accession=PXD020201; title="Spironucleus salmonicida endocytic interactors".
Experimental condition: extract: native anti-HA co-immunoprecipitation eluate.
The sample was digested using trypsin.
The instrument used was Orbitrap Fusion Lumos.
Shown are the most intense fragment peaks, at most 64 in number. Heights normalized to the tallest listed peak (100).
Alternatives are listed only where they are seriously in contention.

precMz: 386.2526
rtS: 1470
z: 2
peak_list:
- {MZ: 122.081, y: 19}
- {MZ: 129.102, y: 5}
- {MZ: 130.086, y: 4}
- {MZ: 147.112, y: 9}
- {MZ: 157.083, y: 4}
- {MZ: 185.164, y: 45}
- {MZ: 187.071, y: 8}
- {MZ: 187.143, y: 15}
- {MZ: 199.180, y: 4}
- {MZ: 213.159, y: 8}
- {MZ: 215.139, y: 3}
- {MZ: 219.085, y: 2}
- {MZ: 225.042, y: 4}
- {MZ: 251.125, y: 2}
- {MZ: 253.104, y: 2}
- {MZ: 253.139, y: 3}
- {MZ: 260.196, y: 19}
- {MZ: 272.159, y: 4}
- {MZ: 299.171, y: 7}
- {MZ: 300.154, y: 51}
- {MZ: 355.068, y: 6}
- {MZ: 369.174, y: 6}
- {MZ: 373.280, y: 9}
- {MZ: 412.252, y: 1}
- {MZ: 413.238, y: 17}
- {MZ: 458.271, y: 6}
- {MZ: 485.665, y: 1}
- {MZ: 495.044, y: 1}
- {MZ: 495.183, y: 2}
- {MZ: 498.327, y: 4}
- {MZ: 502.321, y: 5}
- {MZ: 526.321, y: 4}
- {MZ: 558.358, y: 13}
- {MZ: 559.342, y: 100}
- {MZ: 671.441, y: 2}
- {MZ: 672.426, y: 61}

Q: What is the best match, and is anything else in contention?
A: VLGELIK
P(correct): 99%
Next best: none close

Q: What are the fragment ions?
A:
ion	m/z
y1	147.112
y2	260.196
y3	373.280
y4	502.321
y5	559.342
y6	672.426
b2	213.159
y1-H2O	129.102
y1-NH3	130.086
a2	185.164
int GE	187.071
int LGE	300.154
int LGEL	413.238